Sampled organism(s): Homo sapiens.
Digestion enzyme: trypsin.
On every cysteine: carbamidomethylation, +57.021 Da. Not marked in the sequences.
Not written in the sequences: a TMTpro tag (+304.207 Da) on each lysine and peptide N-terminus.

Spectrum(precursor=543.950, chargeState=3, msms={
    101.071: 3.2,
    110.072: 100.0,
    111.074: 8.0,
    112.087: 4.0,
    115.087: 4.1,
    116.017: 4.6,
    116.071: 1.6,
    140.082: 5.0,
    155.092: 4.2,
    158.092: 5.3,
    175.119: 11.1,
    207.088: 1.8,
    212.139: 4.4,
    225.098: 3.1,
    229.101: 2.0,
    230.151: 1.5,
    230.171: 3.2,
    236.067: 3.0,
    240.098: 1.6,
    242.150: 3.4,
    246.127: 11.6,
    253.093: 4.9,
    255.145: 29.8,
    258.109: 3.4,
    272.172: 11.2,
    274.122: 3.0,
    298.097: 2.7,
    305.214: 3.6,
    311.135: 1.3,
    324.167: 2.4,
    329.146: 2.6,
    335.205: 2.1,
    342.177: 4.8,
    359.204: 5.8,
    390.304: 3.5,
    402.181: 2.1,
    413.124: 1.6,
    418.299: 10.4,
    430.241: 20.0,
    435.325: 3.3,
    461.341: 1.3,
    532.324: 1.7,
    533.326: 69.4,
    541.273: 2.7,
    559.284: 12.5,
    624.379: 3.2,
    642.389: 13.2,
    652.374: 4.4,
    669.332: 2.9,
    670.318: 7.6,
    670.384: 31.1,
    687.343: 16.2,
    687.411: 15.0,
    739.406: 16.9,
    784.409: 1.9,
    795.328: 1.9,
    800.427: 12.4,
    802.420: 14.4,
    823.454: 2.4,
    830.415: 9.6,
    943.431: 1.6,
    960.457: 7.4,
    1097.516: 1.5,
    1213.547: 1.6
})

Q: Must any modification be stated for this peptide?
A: No.

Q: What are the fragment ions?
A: 175.12 y1+ | 272.17 y2+ | 359.20 y3+ | 430.24 y4+ | 559.28 y5+ | 687.34 y6+ | 800.43 y7+ | 960.46 y8+ | 1097.52 y9+ | 418.30 b1+ | 533.33 b2+ | 670.38 b3+ | 830.42 b4+ | 158.09 y1-NH3+ | 255.15 y2-NH3+ | 342.18 y3-NH3+ | 541.27 y5-H2O+ | 669.33 y6-H2O+ | 670.32 y6-NH3+ | 943.43 y8-NH3+ | 652.37 b3-H2O+ | 390.30 a1+ | 642.39 a3+ | 802.42 a4+ | 225.10 int(DH-CO) | 240.10 int(QE-H2O) | 242.15 int(LQ) | 246.13 int(CL-CO) | 253.09 int(DH) | 258.11 int(QE) | 274.12 int(CL) | 298.10 int(HC) | 311.14 int(QEA-H2O) | 329.15 int(QEA) | 402.18 int(CLQ) | 413.12 int(DHC) | 101.07 immonium Q | 110.07 immonium H | 112.09 immonium R-NH3 | 305.21 cleaved tag | 111.07 immonium H iso1

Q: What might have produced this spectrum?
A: LDHCLQEASPR
Confidence: firm, 99%

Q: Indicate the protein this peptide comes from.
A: GH3 domain-containing protein (GHDC, Q8N2G8), residues 459 to 469.

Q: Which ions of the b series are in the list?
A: b1, b2, b3 and b4.

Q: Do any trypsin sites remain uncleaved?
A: No missed sites.

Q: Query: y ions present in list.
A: y1, y2, y3, y4, y5, y6, y7, y8 and y9.